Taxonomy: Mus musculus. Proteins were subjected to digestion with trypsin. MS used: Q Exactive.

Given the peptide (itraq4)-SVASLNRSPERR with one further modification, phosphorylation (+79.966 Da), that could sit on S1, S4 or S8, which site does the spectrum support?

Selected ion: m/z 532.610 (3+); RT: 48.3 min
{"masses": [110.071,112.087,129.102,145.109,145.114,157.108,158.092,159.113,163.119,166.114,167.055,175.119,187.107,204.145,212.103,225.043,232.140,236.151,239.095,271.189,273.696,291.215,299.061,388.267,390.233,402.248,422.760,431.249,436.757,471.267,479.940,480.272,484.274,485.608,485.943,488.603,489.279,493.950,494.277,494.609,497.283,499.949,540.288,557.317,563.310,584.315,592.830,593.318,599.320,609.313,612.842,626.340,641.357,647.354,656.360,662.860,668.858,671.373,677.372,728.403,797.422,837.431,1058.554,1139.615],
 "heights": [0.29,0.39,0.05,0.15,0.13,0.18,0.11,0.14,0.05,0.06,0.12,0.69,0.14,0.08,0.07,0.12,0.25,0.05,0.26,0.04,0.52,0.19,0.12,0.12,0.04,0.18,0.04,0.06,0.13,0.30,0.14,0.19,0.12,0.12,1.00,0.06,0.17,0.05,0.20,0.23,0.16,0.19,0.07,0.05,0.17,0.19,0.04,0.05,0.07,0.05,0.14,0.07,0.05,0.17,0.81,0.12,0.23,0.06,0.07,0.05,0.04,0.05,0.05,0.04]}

A modification at S8 accounts for b7^2 at 436.757 and b4 at 489.279, whereas one at S4 does not. For b1 at 232.140, b3 at 402.248 and b4 at 489.279, S8 gives a match and placement on S1 gives none. The position is S8, as in (itraq4)-SVASLNRS(ph)PERR.

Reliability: very strong
Assigned peaks: 112.087 [imm R-17] | 145.109 [intact tag] | 157.108 [y1-18] | 158.092 [y1-17] | 166.114 [y2^2] | 175.119 [y1] | 204.145 [a1] | 232.140 [b1] | 402.248 [b3] | 436.757 [b7^2] | 471.267 [b4-18] | 489.279 [b4] | 499.949 [p-98^3] | 540.288 [y4-17] | 557.317 [y4] | 584.315 [b10-98^2] | 626.340 [y5-98]